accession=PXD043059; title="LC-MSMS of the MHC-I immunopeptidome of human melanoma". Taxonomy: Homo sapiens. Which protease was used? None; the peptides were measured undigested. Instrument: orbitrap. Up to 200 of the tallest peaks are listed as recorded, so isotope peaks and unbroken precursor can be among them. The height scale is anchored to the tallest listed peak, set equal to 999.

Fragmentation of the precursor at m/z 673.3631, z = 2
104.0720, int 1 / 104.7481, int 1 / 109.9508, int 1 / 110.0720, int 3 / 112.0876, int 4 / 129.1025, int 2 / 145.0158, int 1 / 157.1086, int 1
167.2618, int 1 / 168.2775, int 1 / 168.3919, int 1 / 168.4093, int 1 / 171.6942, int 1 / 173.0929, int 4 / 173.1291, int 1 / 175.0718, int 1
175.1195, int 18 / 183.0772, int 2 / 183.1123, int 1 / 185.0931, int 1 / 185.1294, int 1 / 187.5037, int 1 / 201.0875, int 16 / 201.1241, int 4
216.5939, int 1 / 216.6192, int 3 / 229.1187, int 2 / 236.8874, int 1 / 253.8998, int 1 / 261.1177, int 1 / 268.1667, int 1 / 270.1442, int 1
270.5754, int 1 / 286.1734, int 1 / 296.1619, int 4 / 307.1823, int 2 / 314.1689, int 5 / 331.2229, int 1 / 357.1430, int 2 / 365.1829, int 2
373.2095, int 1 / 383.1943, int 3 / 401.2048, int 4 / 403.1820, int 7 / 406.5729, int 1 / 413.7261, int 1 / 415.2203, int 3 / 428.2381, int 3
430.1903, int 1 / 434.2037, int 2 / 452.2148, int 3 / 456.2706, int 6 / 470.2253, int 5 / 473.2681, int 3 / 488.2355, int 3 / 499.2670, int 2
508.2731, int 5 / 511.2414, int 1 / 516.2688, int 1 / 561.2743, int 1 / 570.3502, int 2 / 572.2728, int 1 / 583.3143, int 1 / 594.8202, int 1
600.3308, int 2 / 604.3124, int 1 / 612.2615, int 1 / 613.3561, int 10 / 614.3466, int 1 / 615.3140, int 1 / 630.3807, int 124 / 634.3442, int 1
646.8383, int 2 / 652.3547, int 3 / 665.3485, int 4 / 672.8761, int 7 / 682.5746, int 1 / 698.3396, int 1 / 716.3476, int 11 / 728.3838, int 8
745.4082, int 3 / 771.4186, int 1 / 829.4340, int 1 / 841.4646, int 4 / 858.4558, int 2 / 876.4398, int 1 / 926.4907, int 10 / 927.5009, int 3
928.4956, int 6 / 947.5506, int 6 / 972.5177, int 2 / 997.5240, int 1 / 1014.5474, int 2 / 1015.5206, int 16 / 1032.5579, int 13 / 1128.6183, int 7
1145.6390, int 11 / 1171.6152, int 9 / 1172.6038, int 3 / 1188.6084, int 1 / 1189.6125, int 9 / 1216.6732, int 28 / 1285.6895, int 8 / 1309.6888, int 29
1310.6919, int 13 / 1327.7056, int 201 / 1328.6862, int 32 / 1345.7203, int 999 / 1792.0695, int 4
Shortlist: {"EAISSLDGKNRR": "near certain, 99%"}
Monoisotopic mass: 1344.7110 Da
Precursor error: +0.5 ppm
Source protein: U3 small nucleolar RNA-associated protein 14 homolog A (UTP14A, Q9BVJ6)
Residues: 48-59
Taxon: Homo sapiens
Explained peaks:
* 1345.7203 = precursor
* 630.3807 = y5
* 1216.6732 = y11
* 175.1195 = y1
* 201.0875 = b2
* 1032.5579 = y9
* 1145.6390 = y10
* 716.3476 = b7
* 613.3561 = y5-NH3
* 1171.6152 = b11
* 728.3838 = y6-NH3
* 1128.6183 = y10-NH3
* 928.4956 = y8-NH3
* 508.2731 = y9-NH3++
* 314.1689 = b3
* 470.2253 = b5-H2O
* 173.0929 = a2
* 841.4646 = y7-NH3
* 296.1619 = b3-H2O
* 112.0876 = imm R-NH3
* 401.2048 = b4
* 383.1943 = b4-H2O
* 473.2681 = y8++
* 745.4082 = y6
* 488.2355 = b5
* 428.2381 = y3-NH3
* 183.0772 = b2-H2O
* 1014.5474 = y9-H2O
* 600.3308 = y11-NH3++
* 698.3396 = b7-H2O
* 583.3143 = b6-H2O
* 157.1086 = y1-H2O
* 373.2095 = y6++
* 331.2229 = y2
* 286.1734 = a3